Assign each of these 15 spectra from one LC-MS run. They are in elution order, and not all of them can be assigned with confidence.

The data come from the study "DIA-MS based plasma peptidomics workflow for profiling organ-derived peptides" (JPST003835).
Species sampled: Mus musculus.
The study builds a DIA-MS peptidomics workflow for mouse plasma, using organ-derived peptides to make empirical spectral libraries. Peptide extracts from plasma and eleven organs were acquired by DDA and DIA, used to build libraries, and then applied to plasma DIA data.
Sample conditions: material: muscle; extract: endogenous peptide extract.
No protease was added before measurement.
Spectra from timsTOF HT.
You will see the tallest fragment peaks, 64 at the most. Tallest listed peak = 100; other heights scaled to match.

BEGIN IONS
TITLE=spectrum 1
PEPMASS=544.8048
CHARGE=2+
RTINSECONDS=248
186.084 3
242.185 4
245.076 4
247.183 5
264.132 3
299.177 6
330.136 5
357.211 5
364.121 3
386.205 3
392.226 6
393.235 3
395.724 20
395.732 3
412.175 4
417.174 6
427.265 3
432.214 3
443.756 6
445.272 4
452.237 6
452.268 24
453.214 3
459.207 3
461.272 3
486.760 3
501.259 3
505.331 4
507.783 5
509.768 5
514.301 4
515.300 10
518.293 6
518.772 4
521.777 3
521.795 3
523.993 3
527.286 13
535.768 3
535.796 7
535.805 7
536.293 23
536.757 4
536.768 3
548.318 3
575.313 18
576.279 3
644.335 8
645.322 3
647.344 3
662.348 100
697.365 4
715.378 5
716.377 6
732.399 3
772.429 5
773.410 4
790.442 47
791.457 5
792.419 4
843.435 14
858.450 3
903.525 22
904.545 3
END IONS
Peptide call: GQLKSGGSQVK (secure, 99%)
Chemical formula: C45H81N15O16
Residues whose order the peaks leave open: G1-Q2, V10-K11
Annotated peaks: y4 at 461.272 | y5 at 518.293 | y6 at 575.313 | y7 at 662.348 | y8 at 790.442 | y8^2+ at 395.724 | y9 at 903.525 | y9^2+ at 452.268 | b2 at 186.084 | b3 at 299.177 | b4 at 427.265 | b5 at 514.301 | b8 at 715.378 | b9 at 843.435 | y3-NH3 at 357.211 | y5-NH3 at 501.259 | y7-H2O at 644.335 | y7-NH3 at 645.322 | y8-H2O at 772.429 | y8-NH3 at 773.410 | y9-NH3^2+ at 443.756 | y10-NH3^2+ at 507.783 | b8-H2O at 697.365 | precursor-H2O^2+ at 535.805 | precursor-NH3^2+ at 536.293 | int LK at 242.185

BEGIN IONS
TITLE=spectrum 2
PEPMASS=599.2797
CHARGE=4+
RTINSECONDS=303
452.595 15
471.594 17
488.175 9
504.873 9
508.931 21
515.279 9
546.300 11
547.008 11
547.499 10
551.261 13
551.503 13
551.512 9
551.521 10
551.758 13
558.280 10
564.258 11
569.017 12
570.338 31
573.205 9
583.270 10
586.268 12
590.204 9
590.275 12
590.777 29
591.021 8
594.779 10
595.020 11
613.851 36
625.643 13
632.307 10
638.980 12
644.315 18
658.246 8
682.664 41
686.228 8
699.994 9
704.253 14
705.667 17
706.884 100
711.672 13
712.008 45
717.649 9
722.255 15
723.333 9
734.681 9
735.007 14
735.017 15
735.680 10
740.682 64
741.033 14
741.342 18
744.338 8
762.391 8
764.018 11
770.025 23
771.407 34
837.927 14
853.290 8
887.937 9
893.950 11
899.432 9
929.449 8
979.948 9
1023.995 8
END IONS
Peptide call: SSSSDGSNMEGESSYSKRKKSR (probable, 90%)
Chemical formula: C93H156N32O40S
Residues whose order the peaks leave open: G6-S7, G11-E12, S14-R22
Annotated peaks: y9^2+ at 570.338 | y10^2+ at 613.851 | y12^2+ at 706.884 | y12^3+ at 471.594 | y13^2+ at 771.407 | y14^3+ at 558.280 | y15^2+ at 893.950 | y17^3+ at 644.315 | y18^3+ at 682.664 | y19^3+ at 711.672 | y20^3+ at 740.682 | b8 at 722.255 | b9 at 853.290 | y13-H2O^2+ at 762.391 | b7-H2O at 590.204 | b8-H2O at 704.253 | precursor-H2O^4+ at 594.779 | precursor-NH3^4+ at 595.020

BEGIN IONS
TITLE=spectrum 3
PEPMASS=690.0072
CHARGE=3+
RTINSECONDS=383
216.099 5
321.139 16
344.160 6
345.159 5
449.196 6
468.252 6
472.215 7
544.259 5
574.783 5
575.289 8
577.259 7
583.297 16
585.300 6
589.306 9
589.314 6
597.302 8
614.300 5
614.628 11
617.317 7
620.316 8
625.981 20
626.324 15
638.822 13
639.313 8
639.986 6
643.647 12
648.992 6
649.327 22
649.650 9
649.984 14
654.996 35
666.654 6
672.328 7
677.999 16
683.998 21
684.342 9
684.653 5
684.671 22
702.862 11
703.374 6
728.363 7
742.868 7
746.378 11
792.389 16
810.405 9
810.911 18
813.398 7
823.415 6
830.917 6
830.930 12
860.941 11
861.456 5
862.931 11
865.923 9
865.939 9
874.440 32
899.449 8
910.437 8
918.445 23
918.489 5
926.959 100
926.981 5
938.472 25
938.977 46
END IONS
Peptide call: SQGAQLKSYGQQKSQQQSS (secure, 99%)
Chemical formula: C84H138N28O33
Residues whose order the peaks leave open: S1-Q2, G3-A4, K7-Q11
Annotated peaks: y3 at 321.139 | y4 at 449.196 | y5 at 577.259 | y7 at 792.389 | y15^2+ at 862.931 | y17^2+ at 926.959 | b2 at 216.099 | b4 at 344.160 | b5 at 472.215 | b6 at 585.300 | b11^2+ at 574.783 | b12^2+ at 638.822 | b13^2+ at 702.862 | b14^2+ at 746.378 | b15^2+ at 810.405 | b16^2+ at 874.440 | b17^2+ at 938.472 | y10-H2O^2+ at 544.259 | y17-NH3^2+ at 918.445 | b16-NH3^2+ at 865.923 | precursor-H2O^3+ at 683.998 | precursor-NH3^3+ at 684.342 | b11^2+ iso1 at 575.289 | precursor-NH3^3+ iso1 at 684.671 | b17^2+ iso1 at 938.977

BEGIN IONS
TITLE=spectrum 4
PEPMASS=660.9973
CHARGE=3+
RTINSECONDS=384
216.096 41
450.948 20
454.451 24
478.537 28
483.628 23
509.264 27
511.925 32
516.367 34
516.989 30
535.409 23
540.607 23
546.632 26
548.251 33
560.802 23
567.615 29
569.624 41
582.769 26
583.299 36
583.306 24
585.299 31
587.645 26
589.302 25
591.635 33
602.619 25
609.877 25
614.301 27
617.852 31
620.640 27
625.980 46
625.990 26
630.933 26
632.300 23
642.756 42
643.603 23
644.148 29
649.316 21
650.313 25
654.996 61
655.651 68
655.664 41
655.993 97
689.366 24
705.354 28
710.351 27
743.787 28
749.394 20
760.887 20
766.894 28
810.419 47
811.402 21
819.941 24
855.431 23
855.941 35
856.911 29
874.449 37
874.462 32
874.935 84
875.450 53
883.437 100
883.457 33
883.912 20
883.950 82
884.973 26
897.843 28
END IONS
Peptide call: SQGAQLKSYGQQKSQQQS (probable, 90%)
Chemical formula: C81H133N27O31
Residues whose order the peaks leave open: S1-Q2, G3-L6, K7-Q12, K13-Q15, Q17-S18
Annotated peaks: y6 at 705.354 | y16^2+ at 883.437 | y16^3+ at 589.302 | b2 at 216.096 | b6 at 585.299 | b15^2+ at 810.419 | b16^2+ at 874.449 | y10-NH3^2+ at 582.769 | y16-NH3^2+ at 874.935 | precursor-H2O^3+ at 654.996

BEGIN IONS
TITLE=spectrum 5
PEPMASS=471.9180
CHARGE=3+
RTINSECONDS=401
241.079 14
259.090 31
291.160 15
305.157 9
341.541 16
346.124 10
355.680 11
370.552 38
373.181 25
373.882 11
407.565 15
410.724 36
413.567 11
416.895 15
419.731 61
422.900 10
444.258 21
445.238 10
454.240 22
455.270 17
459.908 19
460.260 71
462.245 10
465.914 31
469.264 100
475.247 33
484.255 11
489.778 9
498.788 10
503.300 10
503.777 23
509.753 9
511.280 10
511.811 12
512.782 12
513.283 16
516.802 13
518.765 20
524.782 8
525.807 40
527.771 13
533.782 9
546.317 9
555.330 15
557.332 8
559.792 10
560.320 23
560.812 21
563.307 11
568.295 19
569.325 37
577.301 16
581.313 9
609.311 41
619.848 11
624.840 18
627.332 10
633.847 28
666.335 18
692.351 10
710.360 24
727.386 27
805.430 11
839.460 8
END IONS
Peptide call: SREVHTKVISEE (secure, 99%)
Chemical formula: C59H100N18O22
Residues whose order the peaks leave open: S1-E3, V4-H5
Annotated peaks: y7 at 805.430 | b3 at 373.181 | b5 at 609.311 | b5^2+ at 305.157 | b6 at 710.360 | b6^2+ at 355.680 | b7^2+ at 419.731 | b8^2+ at 469.264 | b9^2+ at 525.807 | b10^2+ at 569.325 | b11^2+ at 633.847 | y2-H2O at 259.090 | y3-H2O at 346.124 | b4-H2O at 454.240 | b6-H2O at 692.351 | b7-H2O^2+ at 410.724 | b8-H2O^2+ at 460.260 | b9-H2O^2+ at 516.802 | b10-H2O^2+ at 560.320 | b10-NH3^2+ at 560.812 | b11-H2O^2+ at 624.840 | a5 at 581.313 | precursor-H2O^3+ at 465.914

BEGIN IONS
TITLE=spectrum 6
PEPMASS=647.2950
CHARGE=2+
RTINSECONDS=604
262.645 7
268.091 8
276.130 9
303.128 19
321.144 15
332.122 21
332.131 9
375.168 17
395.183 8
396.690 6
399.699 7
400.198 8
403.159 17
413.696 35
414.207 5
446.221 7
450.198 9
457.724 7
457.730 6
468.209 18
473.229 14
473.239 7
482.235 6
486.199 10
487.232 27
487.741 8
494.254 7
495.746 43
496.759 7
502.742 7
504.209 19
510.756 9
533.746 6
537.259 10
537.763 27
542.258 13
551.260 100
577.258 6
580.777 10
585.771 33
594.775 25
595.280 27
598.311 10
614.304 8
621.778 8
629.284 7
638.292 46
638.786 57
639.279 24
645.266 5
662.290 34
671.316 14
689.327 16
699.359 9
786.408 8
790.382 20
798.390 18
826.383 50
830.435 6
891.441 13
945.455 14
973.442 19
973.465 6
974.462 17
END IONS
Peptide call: (-17.03)-QYGATKGHFQSS (secure, 99%)
Chemical formula: C57H80N16O19
Residues whose order the peaks leave open: Q1-G3
Annotated peaks: y3 at 321.144 | y4 at 468.209 | y6 at 662.290 | y7 at 790.382 | y8 at 891.441 | y8^2+ at 446.221 | b3 at 332.122 | b4 at 403.159 | b5 at 504.209 | b7 at 689.327 | b8 at 826.383 | b8^2+ at 413.696 | b9 at 973.442 | b9^2+ at 487.232 | b10^2+ at 551.260 | b11^2+ at 594.775 | y3-H2O at 303.128 | y4-H2O at 450.198 | y6-NH3 at 645.266 | y9-NH3 at 945.455 | y9-NH3^2+ at 473.229 | b5-H2O at 486.199 | b7-H2O at 671.316 | b10-H2O^2+ at 542.258 | b11-H2O^2+ at 585.771 | a4 at 375.168 | a8 at 798.390 | precursor-H2O^2+ at 638.292 | precursor-NH3^2+ at 638.786 | b11^2+ iso1 at 595.280

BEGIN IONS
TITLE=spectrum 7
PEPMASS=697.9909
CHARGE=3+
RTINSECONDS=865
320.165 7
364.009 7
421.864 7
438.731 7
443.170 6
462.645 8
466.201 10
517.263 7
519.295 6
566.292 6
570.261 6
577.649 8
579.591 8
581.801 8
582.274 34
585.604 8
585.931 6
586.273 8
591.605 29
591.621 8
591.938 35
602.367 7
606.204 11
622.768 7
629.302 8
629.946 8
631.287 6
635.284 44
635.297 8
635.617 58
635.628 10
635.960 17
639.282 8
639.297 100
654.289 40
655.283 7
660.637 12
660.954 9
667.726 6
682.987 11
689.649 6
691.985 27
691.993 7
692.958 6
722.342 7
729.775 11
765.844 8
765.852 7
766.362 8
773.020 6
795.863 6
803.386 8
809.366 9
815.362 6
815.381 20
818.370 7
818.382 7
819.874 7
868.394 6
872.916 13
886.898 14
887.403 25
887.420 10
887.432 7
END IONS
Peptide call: ARERFSQSAEDPSSSHMGI (probable, 90%)
Chemical formula: C85H134N28O32S
Residues whose order the peaks leave open: A1-E3, R4-A9, E10-D11, P12-S13, M17-I19
Annotated peaks: y3 at 320.165 | y6 at 631.287 | y8 at 815.381 | y16^2+ at 868.394 | b9^2+ at 517.263 | b11^2+ at 639.297 | b15^2+ at 818.370 | b16^2+ at 886.898 | b13-H2O^2+ at 722.342 | b14-H2O^2+ at 765.852 | b15-H2O^2+ at 809.366 | precursor-H2O^3+ at 691.985 | int SSHM at 443.170 | b16^2+ iso1 at 887.403

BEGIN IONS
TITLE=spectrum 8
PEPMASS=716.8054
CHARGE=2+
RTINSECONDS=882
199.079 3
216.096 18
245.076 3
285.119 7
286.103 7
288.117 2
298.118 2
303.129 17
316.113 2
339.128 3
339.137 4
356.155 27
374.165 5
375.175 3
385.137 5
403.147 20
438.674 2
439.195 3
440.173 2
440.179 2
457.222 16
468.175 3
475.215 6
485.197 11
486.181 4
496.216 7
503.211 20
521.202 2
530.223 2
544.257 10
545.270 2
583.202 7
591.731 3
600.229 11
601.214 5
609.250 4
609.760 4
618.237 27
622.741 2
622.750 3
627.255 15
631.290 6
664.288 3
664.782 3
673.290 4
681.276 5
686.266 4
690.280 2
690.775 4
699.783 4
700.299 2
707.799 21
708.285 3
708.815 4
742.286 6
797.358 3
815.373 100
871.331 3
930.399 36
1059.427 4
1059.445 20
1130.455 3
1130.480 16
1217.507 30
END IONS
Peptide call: SQSAEDPSSSHMGI (secure, 99%)
Chemical formula: C56H89N17O25S
Residues whose order the peaks leave open: P7-S8, H11-M12, G13-I14
Annotated peaks: y4 at 457.222 | y5 at 544.257 | y6 at 631.290 | y8 at 815.373 | y9 at 930.399 | y10 at 1059.445 | y10^2+ at 530.223 | y11 at 1130.480 | y12 at 1217.507 | y12^2+ at 609.250 | y13^2+ at 673.290 | b2 at 216.096 | b3 at 303.129 | b4 at 374.165 | b5 at 503.211 | b6 at 618.237 | b12^2+ at 622.750 | y7-H2O at 700.299 | y8-H2O at 797.358 | y13-H2O^2+ at 664.288 | y13-NH3^2+ at 664.782 | b3-H2O at 285.119 | b3-NH3 at 286.103 | b4-H2O at 356.155 | b5-H2O at 485.197 | b5-NH3 at 486.181 | b6-H2O at 600.229 | b6-NH3 at 601.214 | b9-H2O at 871.331 | a5 at 475.215 | precursor-H2O^2+ at 707.799 | precursor-NH3^2+ at 708.285 | int ED at 245.076 | int SAE at 288.117 | int AED at 316.113 | int SAED at 403.147 | int PSSSH at 496.216 | int PSSSHM at 627.255

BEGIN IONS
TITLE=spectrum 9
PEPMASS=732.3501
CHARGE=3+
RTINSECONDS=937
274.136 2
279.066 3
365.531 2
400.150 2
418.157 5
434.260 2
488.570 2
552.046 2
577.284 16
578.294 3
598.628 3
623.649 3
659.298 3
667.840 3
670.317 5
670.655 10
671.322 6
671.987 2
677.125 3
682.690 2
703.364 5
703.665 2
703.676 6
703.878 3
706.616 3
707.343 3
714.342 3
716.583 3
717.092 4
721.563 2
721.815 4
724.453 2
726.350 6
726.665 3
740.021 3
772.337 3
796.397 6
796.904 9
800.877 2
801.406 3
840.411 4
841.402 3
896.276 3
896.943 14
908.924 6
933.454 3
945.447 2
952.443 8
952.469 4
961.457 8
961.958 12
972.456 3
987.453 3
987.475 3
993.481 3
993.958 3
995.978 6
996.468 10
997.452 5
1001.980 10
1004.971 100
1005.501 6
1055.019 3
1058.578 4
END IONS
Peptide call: SVSENSWSNFKSKHPSSISS (probable, 90%)
Chemical formula: C94H143N27O34
Residues whose order the peaks leave open: S1-V2, N5-S6, S8-K13, P15-S17
Annotated peaks: y6 at 577.284 | y7 at 714.342 | y13^2+ at 703.364 | y14^2+ at 796.397 | y16^2+ at 896.943 | y17^2+ at 961.457 | y18^2+ at 1004.971 | y18^3+ at 670.317 | b3 at 274.136 | b17^2+ at 945.447 | b18^2+ at 1001.980 | y17-H2O^2+ at 952.443 | y18-H2O^2+ at 995.978 | y18-NH3^2+ at 996.468 | b7-H2O at 772.337 | b14-H2O^2+ at 800.877 | b18-NH3^2+ at 993.481 | precursor-H2O^3+ at 726.350 | precursor-NH3^3+ at 726.665 | int SENS at 418.157 | y18^3+ iso1 at 670.655 | y14^2+ iso1 at 796.904 | y17^2+ iso1 at 961.958

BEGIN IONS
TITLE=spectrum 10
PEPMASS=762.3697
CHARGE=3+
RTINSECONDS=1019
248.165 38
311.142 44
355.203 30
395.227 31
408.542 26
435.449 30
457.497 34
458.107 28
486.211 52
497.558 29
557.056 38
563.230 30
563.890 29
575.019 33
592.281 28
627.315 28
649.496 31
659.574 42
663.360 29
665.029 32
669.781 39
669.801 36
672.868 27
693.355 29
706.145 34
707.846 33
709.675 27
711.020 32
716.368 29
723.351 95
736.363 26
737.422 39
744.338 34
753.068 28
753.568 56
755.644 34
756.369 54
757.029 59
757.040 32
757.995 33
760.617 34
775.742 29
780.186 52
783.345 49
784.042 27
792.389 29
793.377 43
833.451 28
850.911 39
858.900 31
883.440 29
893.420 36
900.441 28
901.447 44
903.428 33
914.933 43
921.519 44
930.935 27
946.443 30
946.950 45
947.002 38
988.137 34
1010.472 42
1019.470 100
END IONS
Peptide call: SGGHFGLKMRGSQAGGGMSSFKT (probable, 90%)
Chemical formula: C96H153N31O30S2
Residues whose order the peaks leave open: S1-F5, G6-A14, K22-T23
Annotated peaks: y2 at 248.165 | y3 at 395.227 | y18^2+ at 900.441 | b5 at 486.211 | b14^2+ at 707.846 | b15^2+ at 736.363 | b17^2+ at 793.377 | b18^2+ at 858.900 | b21^2+ at 1019.470 | b19-H2O^2+ at 893.420 | b21-H2O^2+ at 1010.472 | precursor-H2O^3+ at 756.369

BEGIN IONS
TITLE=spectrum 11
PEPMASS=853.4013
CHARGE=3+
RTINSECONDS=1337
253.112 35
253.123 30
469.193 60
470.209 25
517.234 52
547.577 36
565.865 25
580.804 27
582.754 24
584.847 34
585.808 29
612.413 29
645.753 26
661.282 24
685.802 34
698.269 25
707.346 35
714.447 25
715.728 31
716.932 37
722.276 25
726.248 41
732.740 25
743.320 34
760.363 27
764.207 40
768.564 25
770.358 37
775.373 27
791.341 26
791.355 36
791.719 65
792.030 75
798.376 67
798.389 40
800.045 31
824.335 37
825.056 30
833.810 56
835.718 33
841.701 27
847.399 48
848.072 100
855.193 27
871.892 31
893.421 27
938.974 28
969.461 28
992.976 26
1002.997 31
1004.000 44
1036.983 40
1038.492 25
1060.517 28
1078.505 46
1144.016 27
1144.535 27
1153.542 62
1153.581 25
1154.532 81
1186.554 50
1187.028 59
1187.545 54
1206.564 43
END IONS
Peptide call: SVSENSWSNFKSKHPSSISSESF (uncertain, 60%); or anything else (uncertain, 40%)
Annotated peaks: y2 at 253.123 | y4 at 469.193 | y19^2+ at 1078.505 | y21^2+ at 1186.554 | b5 at 517.234 | b21^2+ at 1153.542 | y14-H2O^2+ at 775.373 | y17-NH3^2+ at 969.461 | b16-NH3^2+ at 893.421 | b18-H2O^2+ at 992.976 | b19-NH3^2+ at 1036.983 | b21-H2O^2+ at 1144.535 | precursor-H2O^3+ at 847.399

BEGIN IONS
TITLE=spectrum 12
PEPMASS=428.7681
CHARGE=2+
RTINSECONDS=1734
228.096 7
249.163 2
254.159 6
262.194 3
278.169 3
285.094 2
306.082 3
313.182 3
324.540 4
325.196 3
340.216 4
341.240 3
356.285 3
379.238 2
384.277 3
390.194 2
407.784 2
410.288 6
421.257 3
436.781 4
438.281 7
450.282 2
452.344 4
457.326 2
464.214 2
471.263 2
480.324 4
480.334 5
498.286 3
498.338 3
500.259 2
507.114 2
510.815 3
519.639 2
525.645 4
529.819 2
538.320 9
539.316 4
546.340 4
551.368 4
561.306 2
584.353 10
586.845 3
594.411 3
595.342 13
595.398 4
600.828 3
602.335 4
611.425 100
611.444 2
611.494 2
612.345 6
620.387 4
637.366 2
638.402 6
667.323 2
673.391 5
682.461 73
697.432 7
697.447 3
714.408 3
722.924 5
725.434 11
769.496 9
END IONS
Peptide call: SSAPRLLL (probable, 95%)
Chemical formula: C38H69N11O11
Residues whose order the peaks leave open: P4-L6
Annotated peaks: y5 at 611.425 | y6 at 682.461 | y7 at 769.496 | b6 at 612.345 | b7 at 725.434 | b3-H2O at 228.096 | a6 at 584.353 | a7 at 697.432 | int PR at 254.159 | int APR at 325.196 | int APRL at 438.281

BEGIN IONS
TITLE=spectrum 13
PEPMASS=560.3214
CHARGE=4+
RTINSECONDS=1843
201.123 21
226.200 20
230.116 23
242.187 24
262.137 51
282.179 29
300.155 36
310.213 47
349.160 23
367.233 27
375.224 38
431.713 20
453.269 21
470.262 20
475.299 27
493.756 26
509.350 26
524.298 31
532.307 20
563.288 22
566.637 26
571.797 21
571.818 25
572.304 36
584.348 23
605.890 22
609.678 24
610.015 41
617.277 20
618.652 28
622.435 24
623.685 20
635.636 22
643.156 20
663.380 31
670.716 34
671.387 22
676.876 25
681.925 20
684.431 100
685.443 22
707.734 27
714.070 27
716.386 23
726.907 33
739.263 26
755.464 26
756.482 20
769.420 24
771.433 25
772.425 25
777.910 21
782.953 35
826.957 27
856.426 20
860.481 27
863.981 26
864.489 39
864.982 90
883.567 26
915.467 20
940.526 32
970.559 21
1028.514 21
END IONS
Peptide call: VEALVGKDMANQVKAPLVLKD (probable, 90%)
Chemical formula: C99H172N26O30S
Residues whose order the peaks leave open: V1-E2, L4-V5, G6-K7, D8-V13, P16-V18, K20-D21
Annotated peaks: y2 at 262.137 | y3 at 375.224 | y6 at 684.431 | y7 at 755.464 | y8 at 883.567 | y14^2+ at 771.433 | y16^2+ at 863.981 | y19^3+ at 670.716 | b3 at 300.155 | b15^2+ at 777.910 | y15-NH3^2+ at 826.957 | b15-NH3^2+ at 769.420 | a2 at 201.123 | int APL at 282.179 | int PLV at 310.213 | y16^2+ iso1 at 864.489

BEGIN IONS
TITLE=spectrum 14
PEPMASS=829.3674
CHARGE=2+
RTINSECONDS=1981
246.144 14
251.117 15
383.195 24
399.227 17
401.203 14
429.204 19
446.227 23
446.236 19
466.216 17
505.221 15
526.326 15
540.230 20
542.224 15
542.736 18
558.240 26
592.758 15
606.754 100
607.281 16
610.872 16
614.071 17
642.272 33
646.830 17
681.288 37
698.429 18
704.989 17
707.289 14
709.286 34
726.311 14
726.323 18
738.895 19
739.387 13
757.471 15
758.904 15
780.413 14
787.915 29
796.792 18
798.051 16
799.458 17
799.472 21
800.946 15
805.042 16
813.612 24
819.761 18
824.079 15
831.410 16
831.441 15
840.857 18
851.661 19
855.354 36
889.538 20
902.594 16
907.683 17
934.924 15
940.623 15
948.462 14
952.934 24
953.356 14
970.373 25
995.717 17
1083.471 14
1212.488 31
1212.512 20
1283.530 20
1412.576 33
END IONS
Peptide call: YATENFEDLEAEVQ (secure, 99%)
Chemical formula: C72H104N16O29
Residues whose order the peaks leave open: Y1-F6, V13-Q14
Annotated peaks: y2 at 246.144 | y4 at 446.227 | b6 at 726.311 | b7 at 855.354 | b8 at 970.373 | b9 at 1083.471 | b10 at 1212.512 | b11 at 1283.530 | b12 at 1412.576 | y4-NH3 at 429.204 | y5-NH3 at 558.240 | b6-NH3 at 709.286 | b8-NH3 at 953.356

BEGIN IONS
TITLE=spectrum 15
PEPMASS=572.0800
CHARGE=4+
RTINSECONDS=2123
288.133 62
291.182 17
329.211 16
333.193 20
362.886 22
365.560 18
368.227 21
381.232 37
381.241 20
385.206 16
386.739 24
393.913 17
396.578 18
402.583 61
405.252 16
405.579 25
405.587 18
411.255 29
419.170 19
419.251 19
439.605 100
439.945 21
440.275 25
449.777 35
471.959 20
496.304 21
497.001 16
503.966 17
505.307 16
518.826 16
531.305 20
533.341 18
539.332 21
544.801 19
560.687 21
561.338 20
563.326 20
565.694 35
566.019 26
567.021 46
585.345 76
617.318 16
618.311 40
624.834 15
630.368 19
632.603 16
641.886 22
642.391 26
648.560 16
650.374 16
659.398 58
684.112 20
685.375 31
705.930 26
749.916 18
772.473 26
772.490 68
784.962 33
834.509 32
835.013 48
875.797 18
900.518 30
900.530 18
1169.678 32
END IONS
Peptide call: AKTWMVGTKLPNSVLGRIWK (probable, 90%)
Chemical formula: C106H173N29O25S
Residues whose order the peaks leave open: A1-M5, G7-T8, P11-V14, G16-I18, W19-K20
Annotated peaks: y2 at 333.193 | y5 at 659.398 | y6 at 772.490 | y6^2+ at 386.739 | y10 at 1169.678 | y10^2+ at 585.345 | y11^2+ at 641.886 | y12^2+ at 705.930 | y14^2+ at 784.962 | y15^2+ at 834.509 | b5 at 618.311 | y11^2+ iso1 at 642.391 | y15^2+ iso1 at 835.013